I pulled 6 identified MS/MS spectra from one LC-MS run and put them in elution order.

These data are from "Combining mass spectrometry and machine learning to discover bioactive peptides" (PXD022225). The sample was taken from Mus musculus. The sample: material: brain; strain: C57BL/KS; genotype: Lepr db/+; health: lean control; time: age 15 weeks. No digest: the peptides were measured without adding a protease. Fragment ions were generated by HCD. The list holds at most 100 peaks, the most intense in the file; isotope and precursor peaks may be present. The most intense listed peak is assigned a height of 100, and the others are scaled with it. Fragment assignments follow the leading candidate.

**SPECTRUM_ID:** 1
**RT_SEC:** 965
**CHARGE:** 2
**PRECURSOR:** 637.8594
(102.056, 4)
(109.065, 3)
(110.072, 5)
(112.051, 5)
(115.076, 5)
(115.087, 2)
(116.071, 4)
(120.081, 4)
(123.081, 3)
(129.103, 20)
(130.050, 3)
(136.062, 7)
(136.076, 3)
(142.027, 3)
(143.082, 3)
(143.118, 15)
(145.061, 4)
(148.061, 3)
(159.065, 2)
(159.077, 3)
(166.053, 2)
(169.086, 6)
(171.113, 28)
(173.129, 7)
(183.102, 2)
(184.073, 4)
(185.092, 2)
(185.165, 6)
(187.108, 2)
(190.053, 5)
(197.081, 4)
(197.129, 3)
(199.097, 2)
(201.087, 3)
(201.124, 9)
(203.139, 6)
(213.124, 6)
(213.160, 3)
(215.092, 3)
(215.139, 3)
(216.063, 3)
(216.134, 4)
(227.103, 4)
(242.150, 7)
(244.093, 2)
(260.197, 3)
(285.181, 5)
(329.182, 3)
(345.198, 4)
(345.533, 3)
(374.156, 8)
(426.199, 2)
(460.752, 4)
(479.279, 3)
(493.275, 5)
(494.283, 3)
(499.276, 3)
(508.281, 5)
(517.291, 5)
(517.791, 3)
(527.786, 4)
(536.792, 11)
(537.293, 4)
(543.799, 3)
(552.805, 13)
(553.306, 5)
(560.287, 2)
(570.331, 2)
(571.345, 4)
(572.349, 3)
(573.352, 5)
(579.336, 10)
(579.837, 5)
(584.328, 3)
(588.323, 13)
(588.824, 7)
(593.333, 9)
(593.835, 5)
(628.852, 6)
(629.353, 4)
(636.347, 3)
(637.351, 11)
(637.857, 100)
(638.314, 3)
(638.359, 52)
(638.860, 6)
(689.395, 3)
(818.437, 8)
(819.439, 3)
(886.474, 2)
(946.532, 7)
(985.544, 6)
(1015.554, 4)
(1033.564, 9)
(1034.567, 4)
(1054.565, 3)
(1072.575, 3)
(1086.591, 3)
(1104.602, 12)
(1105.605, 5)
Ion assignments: 203.139 y(2) +LA, 689.395 y(7), 345.198 y(7)^2+, 818.437 y(8) +E, 946.532 y(9) +K, 1033.564 y(10) +S, 517.291 y(10)^2+, 1104.602 y(11) +A, 552.805 y(11)^2+, 588.323 y(12)^2+ +A, 171.113 b(2) +VA, 242.150 b(3) +A, 329.182 b(4) +S, 886.474 b(9), 985.544 b(10) +V, 493.275 b(10)^2+, 1072.575 b(11) +S, 536.792 b(11)^2+, 593.333 b(12)^2+ +L, 1015.554 y(10)-18, 508.281 y(10)-18^2+, 1086.591 y(11)-18, 543.799 y(11)-18^2+, 1054.565 b(11)-18, 527.786 b(11)-18^2+, 584.328 b(12)-18^2+, 143.118 a(2), 628.852 precursor-18^2+, 637.857 precursor^2+, 115.087 internal AA-28, 143.082 internal AA, 145.061 internal SG, 159.077 internal AS, 173.129 internal SL-28, 187.108 internal VS, 201.124 internal SL, 216.134 internal SK, 102.056 imm. E, 517.791 y(10)^2+ 13C, 537.293 b(11)^2+ 13C, 553.306 y(11)^2+ 13C, 588.824 y(12)^2+ 13C, 593.835 b(12)^2+ 13C, 629.353 precursor-18^2+ 13C, 638.359 precursor^2+ 13C, 638.860 precursor^2+ 13C2, 819.439 y(8) 13C, 1034.567 y(10) 13C, 1105.605 y(11) 13C
Rank 1: VAASKERSGVSLA
Est. probability: 99%
Competing matches: n/a
Calculated mass: 1273.6990 Da

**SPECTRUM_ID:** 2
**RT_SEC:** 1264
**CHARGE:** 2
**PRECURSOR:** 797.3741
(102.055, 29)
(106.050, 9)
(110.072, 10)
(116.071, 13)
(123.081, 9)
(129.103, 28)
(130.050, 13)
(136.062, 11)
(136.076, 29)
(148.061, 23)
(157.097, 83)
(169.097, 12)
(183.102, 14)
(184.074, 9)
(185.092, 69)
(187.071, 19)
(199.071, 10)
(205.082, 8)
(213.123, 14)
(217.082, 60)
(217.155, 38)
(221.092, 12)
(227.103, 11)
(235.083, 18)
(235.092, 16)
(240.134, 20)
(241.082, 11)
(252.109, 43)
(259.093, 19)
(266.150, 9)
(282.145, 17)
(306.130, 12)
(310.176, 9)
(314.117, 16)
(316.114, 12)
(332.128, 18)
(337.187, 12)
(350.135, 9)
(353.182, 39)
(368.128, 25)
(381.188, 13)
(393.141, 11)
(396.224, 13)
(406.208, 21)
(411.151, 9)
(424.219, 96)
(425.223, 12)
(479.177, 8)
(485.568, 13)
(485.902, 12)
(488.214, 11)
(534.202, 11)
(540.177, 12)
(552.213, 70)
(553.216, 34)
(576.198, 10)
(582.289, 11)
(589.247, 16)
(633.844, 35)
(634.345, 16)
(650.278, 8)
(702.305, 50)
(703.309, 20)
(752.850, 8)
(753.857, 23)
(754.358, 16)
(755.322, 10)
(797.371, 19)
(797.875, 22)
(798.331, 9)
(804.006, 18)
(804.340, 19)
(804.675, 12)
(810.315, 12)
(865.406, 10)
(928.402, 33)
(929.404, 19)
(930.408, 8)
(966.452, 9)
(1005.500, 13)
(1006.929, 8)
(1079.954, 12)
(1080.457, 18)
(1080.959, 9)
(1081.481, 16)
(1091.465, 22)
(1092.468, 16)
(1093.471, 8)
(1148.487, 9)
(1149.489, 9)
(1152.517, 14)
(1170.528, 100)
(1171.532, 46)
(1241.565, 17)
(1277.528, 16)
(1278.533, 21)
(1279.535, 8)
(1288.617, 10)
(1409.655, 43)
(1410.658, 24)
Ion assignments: 205.082 y(2) +DA, 306.130 y(3) +T, 589.247 y(6) +PGE, 1170.528 y(12), 1241.565 y(13) +A, 1409.655 y(15) +PA, 753.857 y(16)^2+ +P, 185.092 b(2) +SP, 282.145 b(3) +P, 353.182 b(4) +A, 424.219 b(5) +A, 1005.500 b(11), 1288.617 b(14) +PGE, 752.850 b(16)^2+ +TD, 187.071 y(2)-18, 1152.517 y(12)-18, 406.208 b(5)-18, 157.097 a(2), 396.224 a(5), 797.371 precursor^2+, 240.134 internal PAA, 266.150 internal PPA, 337.187 internal PPAA, 582.289 internal PGPKDS, 102.055 imm. E, 425.223 b(5) 13C, 754.358 y(16)^2+ 13C, 797.875 precursor^2+ 13C, 1171.532 y(12) 13C, 1410.658 y(15) 13C
Rank 1: SPPAAPGPKDSPGETDA
Est. probability: 99%
Competing matches: n/a
Calculated mass: 1592.7318 Da

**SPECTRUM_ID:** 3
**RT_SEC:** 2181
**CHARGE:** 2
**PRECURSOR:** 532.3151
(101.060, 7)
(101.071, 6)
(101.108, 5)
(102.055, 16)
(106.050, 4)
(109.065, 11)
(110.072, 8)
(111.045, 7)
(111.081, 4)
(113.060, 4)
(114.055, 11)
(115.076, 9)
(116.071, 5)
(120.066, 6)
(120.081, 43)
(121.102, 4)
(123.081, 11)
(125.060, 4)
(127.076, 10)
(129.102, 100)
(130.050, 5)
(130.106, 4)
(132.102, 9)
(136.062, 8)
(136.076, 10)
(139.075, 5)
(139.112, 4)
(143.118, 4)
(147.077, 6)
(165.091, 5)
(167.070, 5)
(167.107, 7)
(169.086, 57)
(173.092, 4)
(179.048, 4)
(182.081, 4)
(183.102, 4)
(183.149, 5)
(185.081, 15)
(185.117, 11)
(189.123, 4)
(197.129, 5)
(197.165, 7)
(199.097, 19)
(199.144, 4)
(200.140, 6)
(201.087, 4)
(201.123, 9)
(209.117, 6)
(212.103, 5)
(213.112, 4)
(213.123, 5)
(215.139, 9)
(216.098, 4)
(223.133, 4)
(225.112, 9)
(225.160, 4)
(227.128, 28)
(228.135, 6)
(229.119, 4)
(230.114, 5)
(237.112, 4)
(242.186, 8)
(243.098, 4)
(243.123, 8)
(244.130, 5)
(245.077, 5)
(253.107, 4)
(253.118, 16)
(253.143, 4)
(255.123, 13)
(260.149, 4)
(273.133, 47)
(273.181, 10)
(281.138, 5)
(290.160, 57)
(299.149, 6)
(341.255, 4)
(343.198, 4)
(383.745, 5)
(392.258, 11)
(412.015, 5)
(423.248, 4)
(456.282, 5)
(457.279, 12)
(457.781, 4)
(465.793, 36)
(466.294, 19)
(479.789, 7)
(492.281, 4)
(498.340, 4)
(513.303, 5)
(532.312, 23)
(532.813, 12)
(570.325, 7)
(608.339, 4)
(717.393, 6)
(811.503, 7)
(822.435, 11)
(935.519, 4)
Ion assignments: 106.050 y(1) +S, 253.118 y(2) +F, 608.339 y(5) +KNI, 822.435 y(7) +VD, 935.519 y(8) +L, 242.186 b(2) +KL, 341.255 b(3) +V, 456.282 b(4) +D, 811.503 b(7) +KNI, 479.789 b(8)^2+ +F, 225.160 b(2)-17, 101.108 a(1), 532.312 precursor^2+, 120.081 imm. F, 532.813 precursor^2+ 13C
Rank 1: KLVDKNIFS
Est. probability: 90%
Competing matches: n/a
Calculated mass: 1062.6073 Da

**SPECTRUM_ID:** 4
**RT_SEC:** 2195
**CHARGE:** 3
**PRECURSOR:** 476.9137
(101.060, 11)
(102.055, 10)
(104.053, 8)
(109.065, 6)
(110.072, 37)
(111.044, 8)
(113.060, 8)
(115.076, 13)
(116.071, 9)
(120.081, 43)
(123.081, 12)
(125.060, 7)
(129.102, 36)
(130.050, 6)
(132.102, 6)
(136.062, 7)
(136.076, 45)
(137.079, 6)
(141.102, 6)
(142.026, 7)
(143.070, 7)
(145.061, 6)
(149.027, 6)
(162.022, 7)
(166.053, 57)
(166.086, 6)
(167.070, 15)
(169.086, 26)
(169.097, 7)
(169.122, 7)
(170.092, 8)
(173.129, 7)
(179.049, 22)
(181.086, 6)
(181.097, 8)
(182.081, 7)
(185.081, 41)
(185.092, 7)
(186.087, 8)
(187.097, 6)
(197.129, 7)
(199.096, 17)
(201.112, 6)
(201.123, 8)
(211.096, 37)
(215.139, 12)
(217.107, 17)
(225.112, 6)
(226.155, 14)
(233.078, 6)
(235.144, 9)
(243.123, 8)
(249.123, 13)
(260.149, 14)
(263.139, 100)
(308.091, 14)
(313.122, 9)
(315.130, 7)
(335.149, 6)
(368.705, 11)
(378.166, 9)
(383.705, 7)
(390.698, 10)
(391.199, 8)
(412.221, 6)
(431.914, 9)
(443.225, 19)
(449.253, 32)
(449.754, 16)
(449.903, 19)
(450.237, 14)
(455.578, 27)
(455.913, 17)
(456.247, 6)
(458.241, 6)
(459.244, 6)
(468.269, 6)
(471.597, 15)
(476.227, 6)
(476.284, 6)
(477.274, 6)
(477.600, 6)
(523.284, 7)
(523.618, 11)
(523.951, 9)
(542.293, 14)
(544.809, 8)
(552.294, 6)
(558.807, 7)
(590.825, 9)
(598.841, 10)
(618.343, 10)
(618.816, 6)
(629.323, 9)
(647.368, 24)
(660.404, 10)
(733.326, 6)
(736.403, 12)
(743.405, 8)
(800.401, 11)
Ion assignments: 166.053 y(1) +M(ox), 313.122 y(2) +F, 800.401 y(6), 443.225 b(4), 542.293 b(5) +V, 629.323 b(6) +S, 558.807 b(10)^2+, 249.123 y(2)-64, 736.403 y(6)-64, 169.097 b(2)-17, 263.139 b(5)-17^2+, 468.269 b(9)-18^2+, 455.578 precursor-64^3+, 315.130 internal GQE, 102.055 imm. E, 104.053 imm. M, 120.081 imm. F, 136.076 imm. Y, 137.079 imm. Y 13C, 455.913 precursor-64^3+ 13C, 456.247 precursor-64^3+ 13C2
Rank 1: KGQEVSPKVYFM(ox)
Est. probability: 99%
Competing matches: n/a
Calculated mass: 1427.7119 Da

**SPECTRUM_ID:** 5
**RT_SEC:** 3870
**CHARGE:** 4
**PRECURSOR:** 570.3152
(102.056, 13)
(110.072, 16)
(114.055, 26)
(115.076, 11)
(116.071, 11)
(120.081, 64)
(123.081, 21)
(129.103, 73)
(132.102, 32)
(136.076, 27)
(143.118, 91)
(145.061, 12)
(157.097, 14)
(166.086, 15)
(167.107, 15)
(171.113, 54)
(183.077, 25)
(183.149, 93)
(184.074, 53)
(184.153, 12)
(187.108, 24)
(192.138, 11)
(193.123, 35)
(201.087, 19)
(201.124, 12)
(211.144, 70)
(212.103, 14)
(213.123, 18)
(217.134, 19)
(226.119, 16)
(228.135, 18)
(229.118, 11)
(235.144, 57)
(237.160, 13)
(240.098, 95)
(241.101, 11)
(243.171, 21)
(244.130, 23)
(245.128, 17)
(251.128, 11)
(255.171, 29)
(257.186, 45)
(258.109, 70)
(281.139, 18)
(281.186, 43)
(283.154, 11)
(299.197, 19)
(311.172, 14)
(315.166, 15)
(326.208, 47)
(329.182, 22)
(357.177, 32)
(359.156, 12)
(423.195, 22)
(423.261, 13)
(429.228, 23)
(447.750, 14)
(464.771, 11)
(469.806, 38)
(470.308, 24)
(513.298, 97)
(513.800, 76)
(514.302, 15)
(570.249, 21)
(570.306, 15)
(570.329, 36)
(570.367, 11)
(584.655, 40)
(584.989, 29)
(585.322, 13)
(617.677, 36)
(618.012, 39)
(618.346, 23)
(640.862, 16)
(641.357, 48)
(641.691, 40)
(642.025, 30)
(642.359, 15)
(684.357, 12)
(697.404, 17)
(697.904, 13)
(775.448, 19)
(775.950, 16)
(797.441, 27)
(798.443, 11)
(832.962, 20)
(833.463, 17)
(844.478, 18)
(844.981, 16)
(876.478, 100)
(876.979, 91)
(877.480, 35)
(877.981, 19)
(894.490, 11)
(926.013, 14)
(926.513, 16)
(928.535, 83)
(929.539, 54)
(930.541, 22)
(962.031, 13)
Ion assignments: 640.862 y(10)^2+, 697.404 y(11)^2+ +I, 775.448 y(13)^2+ +GV, 832.962 y(14)^2+ +D, 876.478 y(15)^2+ +S, 584.655 y(15)^3+, 926.013 y(16)^2+ +V, 617.677 y(16)^3+, 641.357 y(17)^3+ +A, 114.055 b(1) +(ac)-A, 201.087 b(2) +S, 258.109 b(3) +G, 357.177 b(4) +V, 129.103 y(1)-18, 844.478 y(15)-64^2+, 183.077 b(2)-18, 240.098 b(3)-18, 329.182 a(4), 226.119 internal SGV-18, 228.135 internal GVA, 244.130 internal SGV, 315.166 internal SGVA, 359.156 internal VSDG, 120.081 imm. F, 241.101 b(3)-18 13C, 584.989 y(15)^3+ 13C, 585.322 y(15)^3+ 13C2, 618.012 y(16)^3+ 13C, 618.346 y(16)^3+ 13C2, 641.691 y(17)^3+ 13C, 642.025 y(17)^3+ 13C2, 642.359 y(17)^3+ 13C3, 697.904 y(11)^2+ 13C, 775.950 y(13)^2+ 13C, 833.463 y(14)^2+ 13C, 844.981 y(15)-64^2+ 13C, 876.979 y(15)^2+ 13C, 877.480 y(15)^2+ 13C2, 877.981 y(15)^2+ 13C3, 926.513 y(16)^2+ 13C
Rank 1: (ac)-ASGVAVSDGVIKVFNDM(ox)KVRK
Est. probability: 99%
Competing matches: n/a
Calculated mass: 2277.2151 Da

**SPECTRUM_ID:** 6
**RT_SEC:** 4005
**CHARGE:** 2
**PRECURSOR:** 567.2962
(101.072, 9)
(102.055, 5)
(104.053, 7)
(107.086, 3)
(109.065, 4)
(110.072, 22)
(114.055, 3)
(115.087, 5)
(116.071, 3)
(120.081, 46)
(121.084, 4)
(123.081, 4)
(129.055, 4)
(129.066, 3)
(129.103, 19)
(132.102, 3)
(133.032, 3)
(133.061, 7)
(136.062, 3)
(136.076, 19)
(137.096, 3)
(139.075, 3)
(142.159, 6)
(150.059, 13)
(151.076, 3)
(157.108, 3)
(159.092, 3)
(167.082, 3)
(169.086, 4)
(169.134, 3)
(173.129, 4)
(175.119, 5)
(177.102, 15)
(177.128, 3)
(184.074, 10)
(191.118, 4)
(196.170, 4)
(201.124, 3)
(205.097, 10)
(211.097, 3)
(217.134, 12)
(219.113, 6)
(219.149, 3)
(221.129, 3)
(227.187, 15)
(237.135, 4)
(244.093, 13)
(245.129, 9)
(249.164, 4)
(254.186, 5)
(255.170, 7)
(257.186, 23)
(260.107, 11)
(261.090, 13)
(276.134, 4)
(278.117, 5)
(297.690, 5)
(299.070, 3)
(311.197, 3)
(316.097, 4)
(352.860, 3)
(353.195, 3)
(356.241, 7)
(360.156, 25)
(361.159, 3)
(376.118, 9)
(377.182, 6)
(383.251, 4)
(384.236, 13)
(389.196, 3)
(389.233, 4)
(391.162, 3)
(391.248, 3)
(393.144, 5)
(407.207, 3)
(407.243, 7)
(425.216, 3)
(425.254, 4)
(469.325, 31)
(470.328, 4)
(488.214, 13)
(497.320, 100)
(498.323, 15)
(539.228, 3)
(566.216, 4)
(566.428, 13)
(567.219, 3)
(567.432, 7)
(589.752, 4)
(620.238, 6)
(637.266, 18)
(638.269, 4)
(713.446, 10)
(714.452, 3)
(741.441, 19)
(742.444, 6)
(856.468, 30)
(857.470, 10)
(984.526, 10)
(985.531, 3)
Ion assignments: 150.059 y(1) +M, 278.117 y(2) +Q, 393.144 y(3) +D, 637.266 y(5) +PF, 384.236 b(3) +RNI, 497.320 b(4) +I, 249.164 b(4)^2+, 297.690 b(5)^2+ +P, 741.441 b(6) +F, 856.468 b(7) +D, 984.526 b(8) +Q, 260.107 y(2)-18, 261.090 y(2)-17, 376.118 y(3)-17, 620.238 y(5)-17, 356.241 a(3), 469.325 a(4), 713.446 a(6), 360.156 internal PFD, 391.162 internal FDQ, 488.214 internal PFDQ, 101.072 imm. Q, 104.053 imm. M, 120.081 imm. F, 121.084 imm. F 13C, 361.159 internal PFD 13C, 470.328 a(4) 13C, 498.323 b(4) 13C, 638.269 y(5) 13C, 714.452 a(6) 13C, 742.444 b(6) 13C, 857.470 b(7) 13C, 985.531 b(8) 13C
Rank 1: RNIIPFDQM
Est. probability: 99%
Competing matches: n/a
Calculated mass: 1132.5699 Da